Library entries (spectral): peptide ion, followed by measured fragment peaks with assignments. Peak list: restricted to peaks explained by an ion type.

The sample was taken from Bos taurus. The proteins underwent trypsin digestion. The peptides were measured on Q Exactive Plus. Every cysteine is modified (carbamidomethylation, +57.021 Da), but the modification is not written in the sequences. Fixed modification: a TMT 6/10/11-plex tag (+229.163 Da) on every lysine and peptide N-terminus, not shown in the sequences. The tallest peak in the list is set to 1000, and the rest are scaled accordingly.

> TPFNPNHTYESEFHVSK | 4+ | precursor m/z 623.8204
102.06 <37> imm. E
110.07 <1000> imm. H
120.08 <460> imm. F
136.08 <41> imm. Y
184.11 <37> internal NP-CO
212.10 <134> internal NP
230.17 <366> whole tag
285.13 <39> internal FH
303.22 <35> a1
331.22 <150> b1
350.22 <47> y4^2
376.27 <148> y1
463.31 <361> y2
519.27 <38> b7^2
562.38 <218> y3
569.80 <35> b8^2
575.34 <85> b3
661.39 <32> a4
689.38 <151> b4
699.44 <36> y4
815.38 <42> b12-NH3^2
823.88 <38> b12^2
900.47 <60> b6
Estimated confidence: near certain

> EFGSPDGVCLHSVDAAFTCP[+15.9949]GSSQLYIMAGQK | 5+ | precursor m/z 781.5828
101.07 <100> imm. Q
104.05 <131> imm. M
110.07 <299> imm. H
120.08 <1000> imm. F
133.04 <310> imm. C(cam)
136.08 <553> imm. Y
216.10 <60> internal SQ
230.17 <512> whole tag
242.11 <102> internal GSP
359.21 <69> b1
376.28 <659> y1
439.19 <68> internal HSVD
487.31 <64> y2-NH3
504.33 <225> y2
544.33 <68> y3-NH3
561.35 <704> y3
632.39 <405> y4
650.33 <157> b4
714.84 <190> b11^2
749.36 <100> b12-H2O^2
758.36 <147> b12^2
763.43 <328> y5
798.89 <138> b13-H2O^2
807.90 <79> b13^2
862.41 <159> b6
865.40 <378> b14^2
876.52 <194> y6
900.92 <387> b15^2
919.43 <97> b7
927.44 <60> b16-H2O^2
936.44 <519> b16^2
1009.98 <90> b17^2
1018.50 <100> b8
1039.58 <123> y7
1051.50 <94> b18-H2O^2
1178.54 <78> b9
1291.62 <99> b10
Estimated confidence: near certain

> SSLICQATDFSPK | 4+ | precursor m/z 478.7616
101.07 <58> imm. Q
120.08 <907> imm. F
133.04 <267> imm. C(cam)
217.08 <46> internal TD
230.17 <782> whole tag
235.11 <65> internal FS
237.17 <414> y2^2
289.10 <143> internal CQ
317.20 <62> b1
376.28 <1000> y1
404.23 <257> b2
473.33 <653> y2
489.32 <153> a3
517.32 <566> b3
560.36 <79> y3
602.41 <70> a4
630.40 <319> b4
707.43 <55> y4
790.43 <64> b5
805.42 <48> y5-NH3
Estimated confidence: near certain